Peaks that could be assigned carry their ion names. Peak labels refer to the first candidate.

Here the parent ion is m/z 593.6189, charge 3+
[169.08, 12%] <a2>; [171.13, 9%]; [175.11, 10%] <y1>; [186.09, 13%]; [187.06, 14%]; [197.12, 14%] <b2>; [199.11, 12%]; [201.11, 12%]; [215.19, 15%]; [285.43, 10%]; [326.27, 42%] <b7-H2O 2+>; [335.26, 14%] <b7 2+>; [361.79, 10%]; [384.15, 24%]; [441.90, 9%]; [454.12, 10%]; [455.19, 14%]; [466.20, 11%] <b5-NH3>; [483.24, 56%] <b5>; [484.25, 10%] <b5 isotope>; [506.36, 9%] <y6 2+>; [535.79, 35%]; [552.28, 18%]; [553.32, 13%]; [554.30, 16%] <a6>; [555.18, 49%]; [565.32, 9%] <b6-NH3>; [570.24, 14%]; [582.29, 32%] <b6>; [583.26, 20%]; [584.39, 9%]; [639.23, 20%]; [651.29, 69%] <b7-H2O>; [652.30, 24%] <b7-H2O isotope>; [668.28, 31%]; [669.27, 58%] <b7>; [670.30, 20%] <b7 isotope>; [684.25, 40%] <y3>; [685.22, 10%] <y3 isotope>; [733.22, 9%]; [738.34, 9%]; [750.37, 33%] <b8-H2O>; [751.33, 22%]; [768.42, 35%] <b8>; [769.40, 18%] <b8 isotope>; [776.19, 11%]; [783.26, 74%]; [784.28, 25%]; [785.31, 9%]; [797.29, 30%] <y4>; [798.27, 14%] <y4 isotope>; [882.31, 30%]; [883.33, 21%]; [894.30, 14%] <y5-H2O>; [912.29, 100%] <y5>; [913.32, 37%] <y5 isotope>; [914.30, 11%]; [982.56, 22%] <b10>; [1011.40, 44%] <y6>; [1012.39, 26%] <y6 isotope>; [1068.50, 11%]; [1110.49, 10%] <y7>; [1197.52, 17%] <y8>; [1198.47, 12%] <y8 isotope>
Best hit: VPTANVSVVDLTC[+305.0682]R
How sure: 0.90
Formula: C72H123N21O27S2
Cleavages seen: 9 of 13
From protein: Glyceraldehyde-3-phosphate dehydrogenase (GAPDH, P04406)
Protein positions: 235-248
Taxon: Homo sapiens
Order taken from the database: V1-P2, T3-N5, T12-C13

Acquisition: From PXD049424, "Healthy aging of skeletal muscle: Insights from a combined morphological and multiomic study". The sample derives from Homo sapiens. Conditions of this sample: material: skeletal muscle biopsy; clinical group: healthy (no neuromuscular disorder); extract: whole tissue protein lysate, tryptic digest. The digest was prepared with trypsin. Instrument and fragmentation method: Orbitrap Fusion Lumos, HCD. Fragment masses are of low resolution, good to about 0.5 m/z.